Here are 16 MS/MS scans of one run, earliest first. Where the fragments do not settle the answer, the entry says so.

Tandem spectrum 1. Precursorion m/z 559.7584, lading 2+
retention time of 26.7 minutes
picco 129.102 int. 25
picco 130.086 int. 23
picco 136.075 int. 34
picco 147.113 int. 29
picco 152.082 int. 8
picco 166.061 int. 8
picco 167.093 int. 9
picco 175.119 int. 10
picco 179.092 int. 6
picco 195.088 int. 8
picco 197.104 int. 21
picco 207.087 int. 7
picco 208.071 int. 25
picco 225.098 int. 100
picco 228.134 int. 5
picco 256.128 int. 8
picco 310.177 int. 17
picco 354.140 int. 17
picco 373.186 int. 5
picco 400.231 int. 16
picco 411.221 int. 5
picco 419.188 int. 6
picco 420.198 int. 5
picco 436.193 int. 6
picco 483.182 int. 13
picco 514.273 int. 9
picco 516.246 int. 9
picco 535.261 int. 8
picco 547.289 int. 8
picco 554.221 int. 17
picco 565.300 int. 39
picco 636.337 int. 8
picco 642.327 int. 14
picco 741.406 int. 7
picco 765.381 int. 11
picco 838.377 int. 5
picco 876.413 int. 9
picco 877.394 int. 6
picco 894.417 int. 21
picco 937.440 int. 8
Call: SHEEAPGTYK
Confidence: 0.99
Modified residues: none
Cleavage: one end was not made by the enzyme
Stretches of unproven order: P6-G7
Assigned peaks:
129.10: y1-H2O
130.09: y1-NH3
136.08: imm. Y
147.11: y1
197.10: a2
207.09: b2-H2O
225.10: b2
256.13: int(PGT)
310.18: y2
354.14: b3
411.22: y3
483.18: b4
516.25: y9²⁺
547.29: y5-H2O
554.22: b5
565.30: y5
636.34: y6
765.38: y7
876.41: y8-H2O
877.39: y8-NH3
894.42: y8

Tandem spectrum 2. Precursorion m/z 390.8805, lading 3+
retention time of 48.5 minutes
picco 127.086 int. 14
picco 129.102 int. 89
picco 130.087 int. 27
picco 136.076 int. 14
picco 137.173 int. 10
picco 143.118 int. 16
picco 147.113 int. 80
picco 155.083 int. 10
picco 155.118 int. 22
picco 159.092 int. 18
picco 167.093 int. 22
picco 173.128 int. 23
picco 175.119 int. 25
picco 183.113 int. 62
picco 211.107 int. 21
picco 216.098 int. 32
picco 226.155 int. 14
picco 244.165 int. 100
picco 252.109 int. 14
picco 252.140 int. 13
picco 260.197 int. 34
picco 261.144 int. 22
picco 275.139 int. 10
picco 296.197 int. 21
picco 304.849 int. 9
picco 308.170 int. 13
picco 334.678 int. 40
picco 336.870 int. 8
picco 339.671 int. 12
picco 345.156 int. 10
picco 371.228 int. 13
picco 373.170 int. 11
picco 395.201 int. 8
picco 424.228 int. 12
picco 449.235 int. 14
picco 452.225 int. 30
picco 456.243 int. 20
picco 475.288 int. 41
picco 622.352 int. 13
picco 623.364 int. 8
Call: [Carbamidomethyl]-SLHGPFSQLK
Confidence: 0.40
Alternative assignments: SLH[Carbamidomethyl]GPFSQLK (0.30)
Too few site-determining ions to place the modification firmly.
Assigned peaks (top candidate):
129.10: y1-H2O
130.09: y1-NH3
147.11: y1
260.20: y2
275.14: b5²⁺
308.17: int(LHG)
339.67: b6-H2O²⁺
371.23: y3-NH3
395.20: b3
424.23: a4
452.23: b4
475.29: y4
622.35: y5

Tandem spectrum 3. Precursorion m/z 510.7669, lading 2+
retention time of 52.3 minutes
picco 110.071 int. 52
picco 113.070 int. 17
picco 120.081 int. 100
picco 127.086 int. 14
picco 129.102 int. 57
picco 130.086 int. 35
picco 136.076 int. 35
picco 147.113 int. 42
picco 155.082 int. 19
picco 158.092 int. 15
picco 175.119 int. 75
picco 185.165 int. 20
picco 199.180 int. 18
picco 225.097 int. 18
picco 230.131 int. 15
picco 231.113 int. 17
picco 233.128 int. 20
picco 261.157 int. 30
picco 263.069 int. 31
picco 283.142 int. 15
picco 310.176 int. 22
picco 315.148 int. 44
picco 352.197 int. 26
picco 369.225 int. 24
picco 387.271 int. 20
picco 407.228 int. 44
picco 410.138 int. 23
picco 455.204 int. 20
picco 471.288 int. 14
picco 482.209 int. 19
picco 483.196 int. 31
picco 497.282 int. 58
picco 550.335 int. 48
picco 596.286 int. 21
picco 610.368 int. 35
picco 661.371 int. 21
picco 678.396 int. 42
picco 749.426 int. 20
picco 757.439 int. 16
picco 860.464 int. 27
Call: GMT[Dehydrated]AQYLVR
Confidence: 0.85
Modified residues: dehydration on T3
Stretches of unproven order: G1-T3, L7-V8
Assigned peaks:
136.08: imm. Y
158.09: y1-NH3
175.12: y1
283.14: int(T[Dehydrated]AQ)
387.27: y3
550.34: y4
661.37: y5-NH3
678.40: y5
749.43: y6

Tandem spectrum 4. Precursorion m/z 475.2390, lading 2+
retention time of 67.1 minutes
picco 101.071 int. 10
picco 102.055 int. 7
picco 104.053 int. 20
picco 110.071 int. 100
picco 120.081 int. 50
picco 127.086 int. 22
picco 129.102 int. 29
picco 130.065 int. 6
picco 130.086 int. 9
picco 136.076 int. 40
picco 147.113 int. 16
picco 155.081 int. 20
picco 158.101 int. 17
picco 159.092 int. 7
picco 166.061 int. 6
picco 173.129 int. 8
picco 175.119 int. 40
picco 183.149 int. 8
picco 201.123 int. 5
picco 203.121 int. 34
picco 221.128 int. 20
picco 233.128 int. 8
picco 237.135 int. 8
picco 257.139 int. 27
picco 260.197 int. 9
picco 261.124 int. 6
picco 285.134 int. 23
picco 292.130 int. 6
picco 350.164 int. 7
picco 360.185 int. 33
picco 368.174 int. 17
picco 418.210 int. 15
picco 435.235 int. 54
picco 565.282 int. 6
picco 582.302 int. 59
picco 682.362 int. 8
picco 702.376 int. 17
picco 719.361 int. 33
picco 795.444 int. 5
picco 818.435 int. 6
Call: MVHFPYR
Confidence: 0.99
Modified residues: none
Cleavage: one end was not made by the enzyme
Stretches of unproven order: P5-Y6
Assigned peaks:
104.05: imm. M
110.07: imm. H
120.08: imm. F
136.08: imm. Y
175.12: y1
203.12: a2
233.13: int(PY-CO)
237.14: int(VH)
257.14: int(HF-CO)
261.12: int(PY)
285.13: int(HF)
350.16: b3-H2O
360.19: y5²⁺
368.17: b3
418.21: y3-NH3
435.24: y3
582.30: y4
719.36: y5
818.44: y6

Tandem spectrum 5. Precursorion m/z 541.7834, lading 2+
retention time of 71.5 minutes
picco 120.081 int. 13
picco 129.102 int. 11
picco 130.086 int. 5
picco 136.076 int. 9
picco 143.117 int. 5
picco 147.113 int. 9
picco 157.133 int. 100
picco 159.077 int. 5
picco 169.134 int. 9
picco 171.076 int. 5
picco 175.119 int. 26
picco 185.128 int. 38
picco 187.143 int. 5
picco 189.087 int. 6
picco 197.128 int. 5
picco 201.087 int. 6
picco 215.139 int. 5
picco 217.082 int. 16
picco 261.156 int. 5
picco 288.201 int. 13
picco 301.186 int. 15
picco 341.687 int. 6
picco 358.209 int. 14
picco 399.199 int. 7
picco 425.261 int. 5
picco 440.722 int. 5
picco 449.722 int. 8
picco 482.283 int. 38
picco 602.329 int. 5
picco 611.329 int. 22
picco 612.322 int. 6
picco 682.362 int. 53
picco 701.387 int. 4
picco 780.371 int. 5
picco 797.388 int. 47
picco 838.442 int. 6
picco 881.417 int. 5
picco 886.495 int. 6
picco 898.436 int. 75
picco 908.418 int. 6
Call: ALTDAEGHLR
Confidence: 0.99
Modified residues: none
Cleavage: one end was not made by the enzyme
Stretches of unproven order: A1-L2
Assigned peaks:
157.13: a2
175.12: y1
185.13: b2
187.14: int(LT-CO)
189.09: int(TD-CO)
197.13: int(LT-H2O)
201.09: int(AE)
215.14: int(LT)
217.08: int(TD)
288.20: y2
341.69: y6²⁺
399.20: y7²⁺
425.26: y3
440.72: y8-H2O²⁺
449.72: y8²⁺
482.28: y4
611.33: y5
682.36: y6
797.39: y7
881.42: y8-NH3
898.44: y8

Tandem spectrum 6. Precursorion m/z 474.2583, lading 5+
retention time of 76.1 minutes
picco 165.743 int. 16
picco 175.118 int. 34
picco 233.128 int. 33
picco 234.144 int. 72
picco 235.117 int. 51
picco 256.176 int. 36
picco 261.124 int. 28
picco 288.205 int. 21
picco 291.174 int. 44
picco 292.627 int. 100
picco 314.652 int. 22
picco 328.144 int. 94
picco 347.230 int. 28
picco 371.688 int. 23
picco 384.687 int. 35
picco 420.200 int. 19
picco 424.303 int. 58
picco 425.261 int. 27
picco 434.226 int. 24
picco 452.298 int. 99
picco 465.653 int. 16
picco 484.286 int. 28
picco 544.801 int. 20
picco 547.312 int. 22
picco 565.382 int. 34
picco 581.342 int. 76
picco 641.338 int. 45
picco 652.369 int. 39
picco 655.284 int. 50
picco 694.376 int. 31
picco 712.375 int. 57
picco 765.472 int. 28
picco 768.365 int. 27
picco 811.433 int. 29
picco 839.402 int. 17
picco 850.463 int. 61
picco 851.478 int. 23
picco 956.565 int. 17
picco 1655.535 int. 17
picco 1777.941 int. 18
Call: RVPVIC[Carbamidomethyl]N[Deamidated]LKPSGAYVATDLHR
Confidence: 0.90
Modified residues: carbamidomethylation on C6 and deamidation on N7
Stretches of unproven order: R1-V2, P3-V4, C6-Y14, T17-D18, L19-H20
Assigned peaks:
175.12: y1
256.18: b2
424.30: a4
425.26: y3
452.30: b4
565.38: b5
641.34: y5
712.38: y6
811.43: y7

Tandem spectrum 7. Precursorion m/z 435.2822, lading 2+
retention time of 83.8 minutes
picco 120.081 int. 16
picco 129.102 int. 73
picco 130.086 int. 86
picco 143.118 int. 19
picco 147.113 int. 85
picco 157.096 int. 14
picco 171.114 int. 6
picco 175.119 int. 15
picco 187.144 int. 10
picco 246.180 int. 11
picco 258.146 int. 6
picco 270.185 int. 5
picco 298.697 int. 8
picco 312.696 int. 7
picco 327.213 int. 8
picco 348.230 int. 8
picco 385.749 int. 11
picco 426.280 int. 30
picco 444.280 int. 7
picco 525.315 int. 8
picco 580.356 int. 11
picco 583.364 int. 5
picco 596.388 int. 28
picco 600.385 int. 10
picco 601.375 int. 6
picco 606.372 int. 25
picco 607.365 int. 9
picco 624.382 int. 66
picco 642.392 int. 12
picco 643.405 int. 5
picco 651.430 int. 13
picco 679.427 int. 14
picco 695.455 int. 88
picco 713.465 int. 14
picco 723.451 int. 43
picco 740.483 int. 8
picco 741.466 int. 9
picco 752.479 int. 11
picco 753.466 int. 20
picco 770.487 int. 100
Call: VGIRPTVK
Confidence: 0.99
Modified residues: none
Cleavage: one end was not made by the enzyme
Stretches of unproven order: P5-T6
Assigned peaks:
129.10: a2
130.09: y1-NH3
143.12: int(GI-CO)
147.11: y1
157.10: b2
171.11: int(GI)
246.18: y2
270.19: b3
312.70: b6²⁺
327.21: int(GIR)
348.23: y6-H2O²⁺
385.75: y7²⁺
426.28: b4
444.28: y4
583.36: y5-NH3
596.39: a6
600.39: y5
606.37: b6-H2O
607.37: b6-NH3
624.38: b6
695.46: y6-H2O
713.47: y6
723.45: b7
752.48: y7-H2O
753.47: y7-NH3
770.49: y7

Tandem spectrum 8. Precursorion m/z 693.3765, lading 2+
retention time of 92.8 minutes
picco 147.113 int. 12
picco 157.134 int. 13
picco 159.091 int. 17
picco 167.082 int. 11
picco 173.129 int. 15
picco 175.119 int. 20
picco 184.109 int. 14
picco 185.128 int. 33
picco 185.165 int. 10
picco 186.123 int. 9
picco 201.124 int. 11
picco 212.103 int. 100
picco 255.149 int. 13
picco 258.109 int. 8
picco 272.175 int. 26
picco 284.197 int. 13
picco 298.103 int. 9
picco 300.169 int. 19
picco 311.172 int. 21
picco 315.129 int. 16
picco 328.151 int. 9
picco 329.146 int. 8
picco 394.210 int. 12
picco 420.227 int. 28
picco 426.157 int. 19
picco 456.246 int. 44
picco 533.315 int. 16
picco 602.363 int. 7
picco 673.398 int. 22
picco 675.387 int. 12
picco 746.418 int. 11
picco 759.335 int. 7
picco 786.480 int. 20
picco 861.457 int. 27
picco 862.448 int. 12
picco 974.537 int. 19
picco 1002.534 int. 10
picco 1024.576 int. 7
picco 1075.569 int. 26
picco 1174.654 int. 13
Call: PNVTIDAAALC[Carbamidomethyl]LK
Confidence: 0.99
Modified residues: carbamidomethylation on C11
Stretches of unproven order: P1-N2, C11-L12
Assigned peaks:
147.11: y1
157.13: int(AL-CO)
173.13: int(VT-CO)
184.11: a2
185.13: int(AL)
201.12: int(VT)
212.10: b2
258.11: int(DAA)
311.17: b3
329.15: int(DAAA)
394.21: b4-H2O
420.23: y3
533.32: y4
675.39: y6
746.42: y7
861.46: y8
974.54: y9
1075.57: y10
1174.65: y11

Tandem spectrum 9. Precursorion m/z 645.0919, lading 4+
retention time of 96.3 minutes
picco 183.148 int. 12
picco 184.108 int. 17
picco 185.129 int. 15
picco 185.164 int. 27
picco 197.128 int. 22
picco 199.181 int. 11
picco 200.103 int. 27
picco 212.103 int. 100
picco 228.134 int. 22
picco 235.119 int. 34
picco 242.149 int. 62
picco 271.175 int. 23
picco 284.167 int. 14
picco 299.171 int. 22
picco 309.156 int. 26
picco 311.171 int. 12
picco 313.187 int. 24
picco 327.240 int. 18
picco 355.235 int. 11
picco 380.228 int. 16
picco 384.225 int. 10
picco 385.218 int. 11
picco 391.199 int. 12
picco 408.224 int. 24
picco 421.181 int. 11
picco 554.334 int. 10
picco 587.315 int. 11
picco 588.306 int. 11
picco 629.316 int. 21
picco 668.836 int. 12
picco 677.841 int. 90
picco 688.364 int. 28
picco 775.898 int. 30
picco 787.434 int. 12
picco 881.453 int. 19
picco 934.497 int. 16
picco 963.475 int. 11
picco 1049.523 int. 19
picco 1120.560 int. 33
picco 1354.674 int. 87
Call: AGLIAAGVYPNPVPHADFVTTTTHK
Confidence: 0.99
Modified residues: none
Cleavage: one end was not made by the enzyme
Stretches of unproven order: A1-L3, A5-G7, V8-Y9, P10-N11, P12-V13, H24-K25
Assigned peaks:
184.11: y3-H2O²⁺
185.13: int(IA)
197.13: int(PV)
200.10: int(AAG)
212.10: int(PN)
228.13: int(AGV)
235.12: int(PH)
242.15: b3
284.17: y2
299.17: int(AAGV)
309.16: int(PNP)
311.17: int(NPV)
313.19: int(IAAG)
327.24: a4
355.24: b4
385.22: y3
391.20: int(AGVY)
408.22: int(PNPV)
421.18: int(PHAD)
554.33: b7
587.32: y5
629.32: y11²⁺
668.84: y12-H2O²⁺
677.84: y12²⁺
688.36: y6
775.90: y14²⁺
787.43: y7
881.45: y16²⁺
934.50: y8
1049.52: y9
1120.56: y10
1354.67: y12

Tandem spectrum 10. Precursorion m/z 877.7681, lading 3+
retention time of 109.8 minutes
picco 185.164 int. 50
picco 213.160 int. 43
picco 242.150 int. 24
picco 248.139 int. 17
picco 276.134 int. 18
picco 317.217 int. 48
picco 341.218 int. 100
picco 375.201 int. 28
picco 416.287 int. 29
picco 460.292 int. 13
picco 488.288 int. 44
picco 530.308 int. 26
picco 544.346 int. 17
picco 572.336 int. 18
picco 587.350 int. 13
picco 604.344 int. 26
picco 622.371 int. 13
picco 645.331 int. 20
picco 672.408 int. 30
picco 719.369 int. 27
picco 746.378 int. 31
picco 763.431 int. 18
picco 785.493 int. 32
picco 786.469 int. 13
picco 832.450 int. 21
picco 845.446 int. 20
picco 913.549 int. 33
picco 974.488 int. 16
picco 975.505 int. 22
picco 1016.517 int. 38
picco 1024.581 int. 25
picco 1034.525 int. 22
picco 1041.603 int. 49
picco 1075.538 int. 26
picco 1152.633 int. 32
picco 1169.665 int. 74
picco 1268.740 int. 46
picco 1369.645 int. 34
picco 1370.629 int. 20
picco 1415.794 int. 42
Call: NANDGISLAQTTEGALTEVTN[Deamidated]NLQR
Confidence: 0.80
Alternative assignments: NANDGISLAQTTEGALTEVTNN[Deamidated]LQR (0.05)
Too few site-determining ions to place the modification firmly.
Assigned peaks (top candidate):
530.31: y4
645.33: y5
746.38: y6
845.45: y7
974.49: y8
1075.54: y9

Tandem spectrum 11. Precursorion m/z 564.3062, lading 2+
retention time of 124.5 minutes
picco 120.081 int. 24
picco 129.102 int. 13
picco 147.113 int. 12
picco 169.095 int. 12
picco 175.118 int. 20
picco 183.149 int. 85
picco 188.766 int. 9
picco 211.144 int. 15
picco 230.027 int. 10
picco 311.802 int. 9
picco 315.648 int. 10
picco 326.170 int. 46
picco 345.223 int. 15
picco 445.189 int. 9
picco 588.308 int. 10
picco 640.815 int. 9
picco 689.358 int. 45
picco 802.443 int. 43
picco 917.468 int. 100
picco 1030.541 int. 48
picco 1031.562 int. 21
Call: PLDLTQDVAR
Confidence: 0.99
Modified residues: none
Cleavage: one end was not made by the enzyme
Stretches of unproven order: Q6-D7, V8-A9
Assigned peaks:
175.12: y1
183.15: a2
211.14: b2
326.17: b3
345.22: y3
588.31: y5
689.36: y6
802.44: y7
917.47: y8
1030.54: y9

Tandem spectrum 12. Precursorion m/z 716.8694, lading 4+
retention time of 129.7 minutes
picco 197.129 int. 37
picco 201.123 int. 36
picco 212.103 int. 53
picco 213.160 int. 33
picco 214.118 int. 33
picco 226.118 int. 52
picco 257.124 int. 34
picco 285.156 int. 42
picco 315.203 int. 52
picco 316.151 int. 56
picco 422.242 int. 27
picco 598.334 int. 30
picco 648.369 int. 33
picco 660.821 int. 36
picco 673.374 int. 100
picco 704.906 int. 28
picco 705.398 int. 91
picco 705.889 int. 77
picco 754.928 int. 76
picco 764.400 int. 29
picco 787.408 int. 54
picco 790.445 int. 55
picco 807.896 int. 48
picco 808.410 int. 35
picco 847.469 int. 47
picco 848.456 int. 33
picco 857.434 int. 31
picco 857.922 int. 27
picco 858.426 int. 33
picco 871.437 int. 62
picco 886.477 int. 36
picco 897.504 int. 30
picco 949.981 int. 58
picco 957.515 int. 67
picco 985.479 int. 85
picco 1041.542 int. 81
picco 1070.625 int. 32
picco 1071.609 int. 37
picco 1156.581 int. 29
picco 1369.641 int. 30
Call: GAGPALSDLIAGQVDLMVDGLGSSSQHIR
Confidence: 0.40
Assigned peaks:
214.12: y5³⁺
226.12: int(AGP)
257.12: int(AGQ)
285.16: int(GQV)
316.15: int(LSD)
764.40: b9-H2O
807.90: y15²⁺
857.43: y16²⁺
871.44: y8
949.98: y18²⁺
985.48: y19²⁺
1041.54: y10
1156.58: y11
1369.64: y13-NH3

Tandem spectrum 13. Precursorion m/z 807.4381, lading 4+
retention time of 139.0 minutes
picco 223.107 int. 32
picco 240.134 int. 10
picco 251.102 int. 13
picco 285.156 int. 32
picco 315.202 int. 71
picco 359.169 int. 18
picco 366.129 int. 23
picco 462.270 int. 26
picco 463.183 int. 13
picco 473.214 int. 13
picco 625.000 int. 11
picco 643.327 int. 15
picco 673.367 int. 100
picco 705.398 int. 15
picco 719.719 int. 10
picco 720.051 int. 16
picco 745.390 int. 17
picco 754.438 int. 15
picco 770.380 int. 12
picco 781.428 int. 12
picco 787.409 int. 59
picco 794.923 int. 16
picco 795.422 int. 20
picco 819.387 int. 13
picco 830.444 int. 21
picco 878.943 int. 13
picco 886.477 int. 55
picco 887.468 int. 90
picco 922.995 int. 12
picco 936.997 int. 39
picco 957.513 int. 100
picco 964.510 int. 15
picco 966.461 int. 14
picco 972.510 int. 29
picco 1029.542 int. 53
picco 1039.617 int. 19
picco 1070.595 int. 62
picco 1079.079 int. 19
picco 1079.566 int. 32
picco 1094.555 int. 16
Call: SYDPIKDFKPIANVANVANVIAVNPNFPAK
Confidence: 0.99
Modified residues: none
Cleavage: one end was not made by the enzyme
Stretches of unproven order: S1-Y2, I5-D7, P10-N13, P25-N26, P28-K30
Assigned peaks:
223.11: a2
251.10: b2
285.16: int(ANV)
315.20: y3
359.17: int(PNF)
366.13: b3
462.27: y4
463.18: b4
473.21: int(NPNF)
625.00: b17³⁺
673.37: y6
719.72: b20³⁺
720.05: b20³⁺+i
745.39: b13²⁺
754.44: y22³⁺
770.38: y7-NH3
787.41: y7
794.92: b14²⁺
795.42: b14²⁺+i
819.39: b7
830.44: b15²⁺
878.94: b16-NH3²⁺
886.48: y8
887.47: b16²⁺
937.00: b17²⁺
957.51: y9
966.46: b8
972.51: b18²⁺
1029.54: b19²⁺
1070.60: y10
1079.08: b20²⁺
1094.56: b9

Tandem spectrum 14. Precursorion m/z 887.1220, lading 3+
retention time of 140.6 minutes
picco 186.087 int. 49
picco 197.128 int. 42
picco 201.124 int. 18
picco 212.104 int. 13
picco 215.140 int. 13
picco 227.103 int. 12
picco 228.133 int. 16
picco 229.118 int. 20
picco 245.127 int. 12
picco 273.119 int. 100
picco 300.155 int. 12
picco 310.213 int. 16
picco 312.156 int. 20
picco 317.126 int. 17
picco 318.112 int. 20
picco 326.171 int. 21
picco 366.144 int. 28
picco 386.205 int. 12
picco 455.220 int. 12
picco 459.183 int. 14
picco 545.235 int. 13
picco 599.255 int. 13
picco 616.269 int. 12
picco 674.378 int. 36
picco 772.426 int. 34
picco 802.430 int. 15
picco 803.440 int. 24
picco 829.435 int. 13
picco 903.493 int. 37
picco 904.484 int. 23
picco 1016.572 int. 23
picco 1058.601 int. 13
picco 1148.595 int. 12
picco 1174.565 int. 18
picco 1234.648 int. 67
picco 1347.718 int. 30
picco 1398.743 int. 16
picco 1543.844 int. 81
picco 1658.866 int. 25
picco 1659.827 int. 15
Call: SGQIDAMANLDPVISMLTQK[Carbamidomethyl]NEVK
Confidence: 0.35
Assigned peaks:
186.09: int(GQ)
197.13: int(PV)
201.12: int(IS)
215.14: int(LT)
228.13: int(NL)
229.12: int(ID)
245.13: a3
273.12: b3
300.16: int(IDA)
310.21: int(PVI)
312.16: int(DPV)
317.13: int(MAN)
318.11: int(DAM)
326.17: int(LDP)
386.21: b4
674.38: y5
772.43: y13²⁺
802.43: y6
903.49: y7
1016.57: y8
1234.65: y10
1347.72: y11
1543.84: y13
1658.87: y14

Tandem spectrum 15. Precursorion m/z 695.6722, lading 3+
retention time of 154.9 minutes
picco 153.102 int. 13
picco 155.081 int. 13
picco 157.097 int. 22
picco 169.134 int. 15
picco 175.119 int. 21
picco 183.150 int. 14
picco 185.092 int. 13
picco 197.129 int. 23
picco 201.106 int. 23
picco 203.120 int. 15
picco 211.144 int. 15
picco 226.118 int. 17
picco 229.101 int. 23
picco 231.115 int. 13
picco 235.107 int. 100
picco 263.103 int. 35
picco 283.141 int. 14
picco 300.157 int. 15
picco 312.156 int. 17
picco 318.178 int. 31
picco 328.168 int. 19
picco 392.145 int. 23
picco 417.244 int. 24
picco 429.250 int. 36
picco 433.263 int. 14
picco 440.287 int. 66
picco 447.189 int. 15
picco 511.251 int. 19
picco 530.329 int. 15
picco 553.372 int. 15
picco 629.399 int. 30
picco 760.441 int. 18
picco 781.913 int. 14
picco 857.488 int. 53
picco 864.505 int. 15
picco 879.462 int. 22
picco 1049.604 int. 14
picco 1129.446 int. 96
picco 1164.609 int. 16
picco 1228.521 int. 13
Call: DFEMVGEIADVPMVLVGNK and a sodium ion in place of a proton (+21.982 Da), position not fixed by the fragments
Confidence: 0.90
Assigned peaks:
157.10: int(VG)
169.13: int(VP-CO)
197.13: int(VP)
201.11: int(PM-CO)
203.12: int(MV-CO)
229.10: int(PM)
231.12: int(MV)
235.11: a2
263.10: b2
300.16: int(IAD)
312.16: int(DVP)
318.18: y3
328.17: int(VPM)
392.15: b3
417.24: y4
429.25: y8²⁺
530.33: y5
629.40: y6
760.44: y7
781.91: y15²⁺
857.49: y8
1129.45: b10
1228.52: b11

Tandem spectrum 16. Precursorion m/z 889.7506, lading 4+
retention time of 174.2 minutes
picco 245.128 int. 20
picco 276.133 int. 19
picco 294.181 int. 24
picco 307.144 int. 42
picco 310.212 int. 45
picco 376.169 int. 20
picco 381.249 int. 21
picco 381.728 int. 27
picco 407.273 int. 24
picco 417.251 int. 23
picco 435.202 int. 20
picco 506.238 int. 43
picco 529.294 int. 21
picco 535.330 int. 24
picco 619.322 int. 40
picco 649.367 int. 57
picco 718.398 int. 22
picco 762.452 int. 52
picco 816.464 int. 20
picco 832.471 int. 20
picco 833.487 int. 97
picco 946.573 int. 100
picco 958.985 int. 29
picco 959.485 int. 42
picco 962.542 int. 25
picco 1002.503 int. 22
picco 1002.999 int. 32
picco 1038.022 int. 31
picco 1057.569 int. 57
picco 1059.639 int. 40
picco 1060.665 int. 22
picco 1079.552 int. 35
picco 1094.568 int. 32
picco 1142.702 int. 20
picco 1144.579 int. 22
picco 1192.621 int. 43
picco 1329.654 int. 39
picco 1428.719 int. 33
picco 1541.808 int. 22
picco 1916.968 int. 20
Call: LIPPVLQNLALPVIASPMFIVSYPELVLAQC[Carbamidomethyl]K with a sodium ion in place of a proton (+21.982 Da) (unlocalised)
Confidence: 0.40
Assigned peaks:
294.18: int(PPV)
307.14: y2
310.21: int(PVL)
376.17: int(PMF)
381.25: int(ALPV)
435.20: y3
506.24: y4
619.32: y5
649.37: int(PPVLQN)
718.40: y6
958.99: y16²⁺
959.49: y16²⁺+i
1002.50: y17²⁺
1003.00: y17²⁺+i
1038.02: y18²⁺
1079.55: y9
1094.57: y19²⁺
1192.62: y21²⁺
1329.65: y11
1428.72: y12
1541.81: y13
1916.97: y16

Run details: Sample: Cupriavidus metallidurans CH34. The sample: medium: Tris-buffered mineral salt medium with sodium gluconate. Proteins were subjected to digestion with trypsin. Instrument: Orbitrap Exploris 480 (fragmentation by HCD).